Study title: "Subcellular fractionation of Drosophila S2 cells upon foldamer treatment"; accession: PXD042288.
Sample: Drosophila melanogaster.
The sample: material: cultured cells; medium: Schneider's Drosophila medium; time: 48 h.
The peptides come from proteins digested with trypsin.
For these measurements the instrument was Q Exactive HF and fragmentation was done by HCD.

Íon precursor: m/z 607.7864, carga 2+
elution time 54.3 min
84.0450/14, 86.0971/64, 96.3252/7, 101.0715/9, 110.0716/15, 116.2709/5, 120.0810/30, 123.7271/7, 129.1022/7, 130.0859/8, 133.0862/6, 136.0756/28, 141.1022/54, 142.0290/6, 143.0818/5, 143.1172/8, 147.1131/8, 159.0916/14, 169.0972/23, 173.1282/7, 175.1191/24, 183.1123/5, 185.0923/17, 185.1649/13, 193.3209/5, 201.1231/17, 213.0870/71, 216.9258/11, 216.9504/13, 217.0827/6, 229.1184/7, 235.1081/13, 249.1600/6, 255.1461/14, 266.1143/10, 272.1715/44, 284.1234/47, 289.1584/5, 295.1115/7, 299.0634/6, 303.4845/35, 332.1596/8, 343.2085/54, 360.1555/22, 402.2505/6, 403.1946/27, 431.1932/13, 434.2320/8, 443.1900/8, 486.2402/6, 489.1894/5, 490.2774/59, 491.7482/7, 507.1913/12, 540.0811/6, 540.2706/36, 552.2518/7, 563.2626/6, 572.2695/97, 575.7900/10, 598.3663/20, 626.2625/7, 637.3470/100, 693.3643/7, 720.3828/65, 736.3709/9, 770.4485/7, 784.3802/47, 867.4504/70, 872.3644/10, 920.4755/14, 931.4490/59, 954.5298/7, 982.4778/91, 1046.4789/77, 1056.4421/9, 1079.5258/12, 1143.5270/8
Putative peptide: APDFM[+15.9949]FFAPR
Confidence in the match: secure
Modified residues: oxidation on M5
Chemical formula: C58H79N13O14S
Error: -0.6 ppm
Explained intensity: 71%
Bonds covered: 9 of 9
Observed mass: 1213.558 Da
Order not fixed by the main ion series: none
Peaks accounted for:
m/z 637.3470: y5
m/z 572.2695: y9++
m/z 982.4778: y8-CH4SO
m/z 1046.4789: y8
m/z 213.0870: int PD
m/z 867.4504: y7-CH4SO
m/z 720.3828: y6-CH4SO
m/z 931.4490: y7
m/z 490.2774: y4
m/z 141.1022: a2
m/z 343.2085: y3
m/z 784.3802: y6
m/z 284.1234: b3
m/z 272.1715: y2
m/z 540.2706: y9-CH4SO++
m/z 120.0810: F immonium
m/z 403.1946: a4
m/z 175.1191: y1
m/z 169.0972: b2
m/z 360.1555: int PDF
m/z 185.0923: int PD-CO
m/z 255.1461: y2-NH3
m/z 431.1932: b4
m/z 1079.5258: y9-CH4SO
m/z 507.1913: int PDFM[+15.9949]
m/z 575.7900: prec-CH4SO++
m/z 266.1143: b3-H2O
m/z 872.3644: b7
m/z 1143.5270: y9
m/z 295.1115: int FM[+15.9949]
m/z 563.2626: y9-H2O++